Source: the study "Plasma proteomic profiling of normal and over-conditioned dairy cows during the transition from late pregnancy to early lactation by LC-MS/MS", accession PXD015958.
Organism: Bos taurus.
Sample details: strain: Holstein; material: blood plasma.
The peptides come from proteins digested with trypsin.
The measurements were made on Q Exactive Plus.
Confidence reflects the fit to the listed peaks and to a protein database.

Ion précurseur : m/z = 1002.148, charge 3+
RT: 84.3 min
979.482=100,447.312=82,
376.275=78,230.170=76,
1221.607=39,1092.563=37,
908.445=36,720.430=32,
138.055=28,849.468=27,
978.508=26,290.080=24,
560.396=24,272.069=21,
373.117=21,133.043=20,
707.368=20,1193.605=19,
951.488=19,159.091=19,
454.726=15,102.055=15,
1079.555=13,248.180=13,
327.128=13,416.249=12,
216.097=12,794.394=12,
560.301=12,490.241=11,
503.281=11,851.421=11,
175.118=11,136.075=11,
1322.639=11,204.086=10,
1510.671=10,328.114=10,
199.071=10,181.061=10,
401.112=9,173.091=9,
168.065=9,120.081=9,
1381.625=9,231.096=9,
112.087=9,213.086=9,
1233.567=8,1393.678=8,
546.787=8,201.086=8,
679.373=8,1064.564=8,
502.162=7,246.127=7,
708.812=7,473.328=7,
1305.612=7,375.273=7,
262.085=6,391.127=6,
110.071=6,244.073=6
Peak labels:
m/z 102.055: imm(E)
m/z 120.081: imm(F)
m/z 133.043: imm(C(cam))
m/z 159.091: imm(W)
m/z 173.091: internal TA
m/z 201.086: internal AE
m/z 213.086: internal ET-H2O
m/z 216.097: internal NT
m/z 230.170: tag ion
m/z 231.096: internal ET
m/z 262.085: internal EC[Carbamidomethyl]-CO
m/z 272.069: internal EC[Carbamidomethyl]-H2O
m/z 290.080: internal EC[Carbamidomethyl]
m/z 373.117: internal C[Carbamidomethyl]ET-H2O
m/z 376.275: y1
m/z 391.127: internal C[Carbamidomethyl]ET
m/z 416.249: b1
m/z 447.312: y2
m/z 503.281: b2
m/z 560.301: b3
m/z 560.396: y3
m/z 679.373: a4
m/z 707.368: b4
m/z 720.430: y4
m/z 794.394: b5
m/z 849.468: y5
m/z 851.421: b6
m/z 908.445: b7
m/z 951.488: a8
m/z 978.508: y6
m/z 979.482: b8
m/z 1064.564: a9
m/z 1079.555: y7
m/z 1092.563: b9
m/z 1193.605: y8
m/z 1221.607: b10
m/z 1305.612: y9-NH3
m/z 1322.639: y9
m/z 1381.625: b11
m/z 1393.678: y10
m/z 1510.671: b12
Peptide call: [TMT6plex]-WSGFSGGAIEC[Carbamidomethyl]ETAENTEEC[Carbamidomethyl]IAK[TMT6plex]
Certainty: probable
Modifications: a TMT 6/10/11-plex tag on the N-terminus, carbamidomethylation on C11, carbamidomethylation on C20 and a TMT 6/10/11-plex tag on K23
Theoretical neutral mass: 3003.3996 Da
Bonds covered: 22 of 22
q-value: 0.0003
Organism: Bos taurus
Observed mass: 3003.422 Da